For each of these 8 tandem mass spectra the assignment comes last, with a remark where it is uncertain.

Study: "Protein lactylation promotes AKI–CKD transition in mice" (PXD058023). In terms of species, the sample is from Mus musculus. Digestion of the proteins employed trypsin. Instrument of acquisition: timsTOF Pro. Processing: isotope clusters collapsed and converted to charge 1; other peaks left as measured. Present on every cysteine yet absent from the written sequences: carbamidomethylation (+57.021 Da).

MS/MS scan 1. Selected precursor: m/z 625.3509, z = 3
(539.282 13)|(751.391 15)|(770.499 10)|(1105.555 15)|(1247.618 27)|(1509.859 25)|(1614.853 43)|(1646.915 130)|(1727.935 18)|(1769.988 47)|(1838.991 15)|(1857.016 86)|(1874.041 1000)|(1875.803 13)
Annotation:
- y11, 1509.859
- y12, 1646.915
- b8, 1105.555
- b11^2, 751.391
- b12, 1614.853
- b13, 1727.935
- prec, 1874.041
Putative IDs:
1. NLHNQK[hydroxyisobutyryl]FHPLWLIK | 0.35

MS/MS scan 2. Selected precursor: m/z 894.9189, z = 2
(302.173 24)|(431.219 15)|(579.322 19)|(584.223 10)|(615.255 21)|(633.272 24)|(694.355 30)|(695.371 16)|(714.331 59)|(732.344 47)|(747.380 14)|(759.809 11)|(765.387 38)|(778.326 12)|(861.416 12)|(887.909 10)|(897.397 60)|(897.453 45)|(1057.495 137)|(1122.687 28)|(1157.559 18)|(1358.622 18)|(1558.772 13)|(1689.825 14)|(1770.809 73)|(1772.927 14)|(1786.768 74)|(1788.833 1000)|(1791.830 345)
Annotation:
- y4, 579.322
- y5, 694.355
- y6, 765.387
- y8, 1057.495
- y11, 1358.622
- b2, 302.173
- b3, 431.219
- b5, 633.272
- b6, 732.344
- y6-H2O, 747.380
- b5-H2O, 615.255
- b6-H2O, 714.331
- prec, 1788.833
Putative IDs:
1. SK[hydroxyisobutyryl]EDSVYEADLQYR | 0.90

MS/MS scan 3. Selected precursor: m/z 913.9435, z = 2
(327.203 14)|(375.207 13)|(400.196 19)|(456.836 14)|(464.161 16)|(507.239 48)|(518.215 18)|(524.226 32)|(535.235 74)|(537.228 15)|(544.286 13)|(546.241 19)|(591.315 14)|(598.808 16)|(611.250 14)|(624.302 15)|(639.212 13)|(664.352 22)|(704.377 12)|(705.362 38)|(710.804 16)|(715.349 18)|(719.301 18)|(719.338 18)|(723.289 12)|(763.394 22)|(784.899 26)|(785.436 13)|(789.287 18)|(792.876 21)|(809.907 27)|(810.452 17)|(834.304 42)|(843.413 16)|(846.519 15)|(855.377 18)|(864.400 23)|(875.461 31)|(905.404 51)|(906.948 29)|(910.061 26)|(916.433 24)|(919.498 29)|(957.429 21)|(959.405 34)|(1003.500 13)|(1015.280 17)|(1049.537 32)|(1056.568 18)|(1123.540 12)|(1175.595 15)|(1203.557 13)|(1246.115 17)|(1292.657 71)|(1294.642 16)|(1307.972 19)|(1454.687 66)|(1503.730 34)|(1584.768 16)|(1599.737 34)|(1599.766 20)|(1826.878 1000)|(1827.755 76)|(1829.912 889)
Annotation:
- y5, 591.315
- y6, 705.362
- y7, 919.498
- y10, 1292.657
- y12, 1599.737
- y13^2, 864.400
- b3, 375.207
- b4, 535.235
- b4-NH3, 518.215
- a4, 507.239
- prec, 1826.878
Putative IDs:
1. VQFCPFEK[hydroxyisobutyryl]NVESTR | 0.40

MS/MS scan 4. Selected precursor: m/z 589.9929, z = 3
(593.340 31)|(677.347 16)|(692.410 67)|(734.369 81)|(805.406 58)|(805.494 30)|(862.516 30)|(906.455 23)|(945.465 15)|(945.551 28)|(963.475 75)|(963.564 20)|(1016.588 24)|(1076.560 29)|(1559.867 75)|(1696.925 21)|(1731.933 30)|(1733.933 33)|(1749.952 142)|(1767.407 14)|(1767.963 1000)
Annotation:
- y6, 677.347
- y7, 734.369
- y8, 805.406
- y9, 906.455
- y10, 963.475
- y11, 1076.560
- y15, 1559.867
- y16, 1696.925
- b5, 593.340
- b6, 692.410
- b7, 805.494
- b8, 862.516
- b9, 963.564
- y10-H2O, 945.465
- b9-H2O, 945.551
- b10-H2O, 1016.588
- prec, 1767.963
Putative IDs:
1. AHGLK[hydroxyisobutyryl]VLGTAGSEEGKK | 0.90

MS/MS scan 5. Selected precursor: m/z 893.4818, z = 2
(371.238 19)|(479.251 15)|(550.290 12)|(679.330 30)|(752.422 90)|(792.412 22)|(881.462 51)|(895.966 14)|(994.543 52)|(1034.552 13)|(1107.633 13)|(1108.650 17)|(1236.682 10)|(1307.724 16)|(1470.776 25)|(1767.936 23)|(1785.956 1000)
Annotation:
- y3, 371.238
- y6, 752.422
- y7, 881.462
- y8, 994.543
- y9, 1107.633
- y10, 1236.682
- y11, 1307.724
- y12, 1470.776
- b3, 479.251
- b4, 550.290
- b5, 679.330
- b6, 792.412
- b8, 1034.552
- prec, 1785.956
Putative IDs:
1. K[hydroxyisobutyryl]TYAEILEPFHPVR | 0.90

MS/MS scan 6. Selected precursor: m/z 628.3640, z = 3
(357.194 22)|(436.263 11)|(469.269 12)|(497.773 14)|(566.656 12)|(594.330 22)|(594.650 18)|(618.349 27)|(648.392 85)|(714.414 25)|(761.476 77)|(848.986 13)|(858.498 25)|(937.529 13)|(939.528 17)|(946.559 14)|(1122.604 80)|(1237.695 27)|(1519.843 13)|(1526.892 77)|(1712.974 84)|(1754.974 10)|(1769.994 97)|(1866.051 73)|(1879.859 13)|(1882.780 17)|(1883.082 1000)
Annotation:
- y5, 648.392
- y6, 761.476
- y8, 946.559
- y12^2, 714.414
- y13, 1526.892
- y14, 1712.974
- y15, 1769.994
- b3, 357.194
- b8, 937.529
- b8^2, 469.269
- b9^2, 497.773
- b10, 1122.604
- b11^2, 618.349
- y7-H2O^2, 436.263
- b13-NH3, 1519.843
- prec, 1883.082
Putative IDs:
1. LGWVRPDLGQLSK[hydroxyisobutyryl]VTK | 0.90

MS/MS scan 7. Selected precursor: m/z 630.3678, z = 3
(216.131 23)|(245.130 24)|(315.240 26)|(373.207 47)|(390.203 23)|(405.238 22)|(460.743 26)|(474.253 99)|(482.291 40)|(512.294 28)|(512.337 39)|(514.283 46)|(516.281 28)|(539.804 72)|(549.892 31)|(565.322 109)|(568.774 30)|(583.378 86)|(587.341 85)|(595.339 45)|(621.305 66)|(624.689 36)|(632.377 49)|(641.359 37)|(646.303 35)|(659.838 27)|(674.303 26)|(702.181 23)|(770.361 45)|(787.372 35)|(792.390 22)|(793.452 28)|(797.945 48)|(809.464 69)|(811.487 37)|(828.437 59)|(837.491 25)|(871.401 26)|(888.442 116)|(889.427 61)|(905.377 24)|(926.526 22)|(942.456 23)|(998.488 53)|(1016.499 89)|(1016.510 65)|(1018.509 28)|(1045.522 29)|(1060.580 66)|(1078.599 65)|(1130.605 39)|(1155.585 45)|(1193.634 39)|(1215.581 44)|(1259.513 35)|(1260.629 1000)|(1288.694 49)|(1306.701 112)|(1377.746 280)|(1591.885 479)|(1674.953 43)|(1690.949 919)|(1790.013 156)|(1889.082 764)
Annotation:
- y8, 809.464
- y8^2, 405.238
- y11, 1078.599
- y11^2, 539.804
- y12, 1193.634
- y13, 1306.701
- y14, 1377.746
- y15, 1591.885
- y16, 1690.949
- y17, 1790.013
- b4, 512.337
- b5, 583.378
- b7, 811.487
- y11-H2O, 1060.580
- y13-H2O, 1288.694
- prec-NH3^3, 624.689
- prec, 1889.082
- int(K[hydroxyisobutyryl]ALD), 514.283
Putative IDs:
1. VVVK[hydroxyisobutyryl]ALDPTAGQLHGLGK | 0.40

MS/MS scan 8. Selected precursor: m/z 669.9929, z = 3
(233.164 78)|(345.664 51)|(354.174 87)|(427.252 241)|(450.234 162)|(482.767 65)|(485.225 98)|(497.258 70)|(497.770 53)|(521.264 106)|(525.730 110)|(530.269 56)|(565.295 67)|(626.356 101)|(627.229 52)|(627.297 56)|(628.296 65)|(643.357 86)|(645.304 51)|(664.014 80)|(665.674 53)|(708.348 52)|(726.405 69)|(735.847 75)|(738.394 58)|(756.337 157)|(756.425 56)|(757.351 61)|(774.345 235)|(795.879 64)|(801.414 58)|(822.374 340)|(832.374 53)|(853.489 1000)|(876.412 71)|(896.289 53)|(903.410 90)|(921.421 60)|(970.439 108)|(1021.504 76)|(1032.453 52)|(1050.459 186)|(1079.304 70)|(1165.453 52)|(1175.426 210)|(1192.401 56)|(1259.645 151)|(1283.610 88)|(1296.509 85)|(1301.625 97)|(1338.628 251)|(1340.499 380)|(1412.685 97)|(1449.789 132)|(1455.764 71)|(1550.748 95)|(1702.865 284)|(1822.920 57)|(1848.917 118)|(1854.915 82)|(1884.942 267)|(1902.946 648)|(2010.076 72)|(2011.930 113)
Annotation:
- y4, 450.234
- y5, 521.264
- y6^2, 354.174
- y7, 822.374
- y8^2, 485.225
- y12, 1550.748
- b11, 1301.625
- y6-NH3^2, 345.664
- b9-H2O, 1021.504
- b11-H2O, 1283.610
- b12-NH3^2, 735.847
Putative IDs:
1. EGVTAMHK[hydroxyisobutyryl]VFDWASTSR | 0.35